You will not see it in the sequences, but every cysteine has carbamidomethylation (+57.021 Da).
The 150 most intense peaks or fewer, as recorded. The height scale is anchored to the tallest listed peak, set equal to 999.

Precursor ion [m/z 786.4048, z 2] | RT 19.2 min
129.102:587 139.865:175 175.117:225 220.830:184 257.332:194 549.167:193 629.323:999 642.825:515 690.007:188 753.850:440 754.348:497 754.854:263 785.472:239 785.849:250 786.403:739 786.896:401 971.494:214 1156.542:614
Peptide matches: {"STVKGQNLDPEEVR": "good, 90%"}
Calculated monoisotopic mass: 1570.7951 Da; Matched intensity: 48%; From protein: Xylulose 5-phosphate/Fructose 6-phosphate phosphoketolase N-terminal domain-containing protein (ASPBRDRAFT_137379, A0A1L9U589); Residues: 18-31; Neutral mass: 1570.795 Da; Order not shown by the fragments: S1-V3, G5-Q6, N7-D9, P10-V13
Peak assignments: y5 629.323; prec(2+) 786.403; y10 1156.542; y11(2+) 642.825; y1 175.117; y8 971.494

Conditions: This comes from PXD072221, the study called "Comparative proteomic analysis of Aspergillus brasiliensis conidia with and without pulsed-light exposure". Organism of origin: Aspergillus brasiliensis CBS 101740. Recorded for this sample: strain: CBS 101740; material: conidia; treatment: untreated control; dose: 0 J/cm2. The proteins were cleaved with trypsin. Measurements were performed with Q Exactive HF as the instrument.